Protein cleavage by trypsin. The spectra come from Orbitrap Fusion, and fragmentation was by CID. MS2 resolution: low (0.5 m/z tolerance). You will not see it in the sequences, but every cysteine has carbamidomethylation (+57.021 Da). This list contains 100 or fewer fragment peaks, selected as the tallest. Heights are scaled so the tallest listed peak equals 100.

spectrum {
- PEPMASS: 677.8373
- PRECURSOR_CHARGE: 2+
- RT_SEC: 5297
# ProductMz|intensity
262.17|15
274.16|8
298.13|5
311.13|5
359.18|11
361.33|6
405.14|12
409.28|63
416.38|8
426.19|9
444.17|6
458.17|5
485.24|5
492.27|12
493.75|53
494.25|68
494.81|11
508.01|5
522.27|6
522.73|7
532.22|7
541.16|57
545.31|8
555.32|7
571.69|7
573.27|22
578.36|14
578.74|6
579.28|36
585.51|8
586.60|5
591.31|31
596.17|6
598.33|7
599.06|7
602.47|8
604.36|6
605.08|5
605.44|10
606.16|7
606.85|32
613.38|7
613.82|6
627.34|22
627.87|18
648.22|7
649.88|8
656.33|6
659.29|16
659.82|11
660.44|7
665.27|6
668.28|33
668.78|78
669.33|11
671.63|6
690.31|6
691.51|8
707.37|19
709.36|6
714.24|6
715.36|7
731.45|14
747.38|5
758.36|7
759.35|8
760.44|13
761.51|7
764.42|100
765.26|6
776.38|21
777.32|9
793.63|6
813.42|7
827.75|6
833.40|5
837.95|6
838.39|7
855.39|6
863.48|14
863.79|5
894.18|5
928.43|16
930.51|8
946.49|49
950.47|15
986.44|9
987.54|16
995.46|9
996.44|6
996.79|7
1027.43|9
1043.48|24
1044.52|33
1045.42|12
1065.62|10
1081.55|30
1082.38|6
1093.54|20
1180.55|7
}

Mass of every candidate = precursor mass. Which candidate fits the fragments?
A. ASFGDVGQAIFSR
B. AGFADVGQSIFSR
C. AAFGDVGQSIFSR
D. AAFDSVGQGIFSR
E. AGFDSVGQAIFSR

D

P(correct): 99%
Fragment assignments:
ion	m/z
y3	409.28
y4	522.27
y5	579.28
y6	707.37
y7	764.42
y8	863.48
y9	950.47
y10	1065.62
y11(2+)	606.85
b4	405.14
b5	492.27
b6	591.31
b7	648.22
b8	776.38
b9	833.40
b10	946.49
b11	1093.54
b12	1180.55
y7-NH3	747.38
b6-H2O	573.27
b8-H2O	758.36
b8-NH3	759.35
b10-H2O	928.43
y2 or a3	262.17
parent-H2O(2+)	668.78
y7 iso1	765.26
b8 iso1	777.32